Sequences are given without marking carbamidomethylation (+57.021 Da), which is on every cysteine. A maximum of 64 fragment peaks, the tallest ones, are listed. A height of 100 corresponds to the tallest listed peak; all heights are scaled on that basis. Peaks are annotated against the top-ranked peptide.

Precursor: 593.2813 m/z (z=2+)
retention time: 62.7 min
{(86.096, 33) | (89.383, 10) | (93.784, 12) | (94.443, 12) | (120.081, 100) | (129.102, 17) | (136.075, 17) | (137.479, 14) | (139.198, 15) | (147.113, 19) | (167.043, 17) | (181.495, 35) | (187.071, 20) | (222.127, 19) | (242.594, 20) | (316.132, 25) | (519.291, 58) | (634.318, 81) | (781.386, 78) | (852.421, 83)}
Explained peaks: 519.291 [y5], 634.318 [y6], 781.386 [y7], 852.421 [y8], 187.071 [b2], 316.132 [b3-H2O], 86.096 [immonium L/I], 120.081 [immonium F]
Plausible peptides:
1. EGFAFDGSSIR (99%)
Modified residues: none
Chemical formula: C52H76N14O18
Matched intensity: 70%
Bond coverage: 5 of 10
Taxon: Toxoplasma gondii
Neutral mass: 1184.548 Da

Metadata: Sampled organism(s): Toxoplasma gondii ME49. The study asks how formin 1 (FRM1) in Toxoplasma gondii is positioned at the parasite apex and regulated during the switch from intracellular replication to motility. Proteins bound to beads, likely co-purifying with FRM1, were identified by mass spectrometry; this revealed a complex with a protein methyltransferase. Sample conditions: strain: ME49; extract: in-gel tryptic digest. Proteolysis was carried out with trypsin. Source instrument: Orbitrap Eclipse.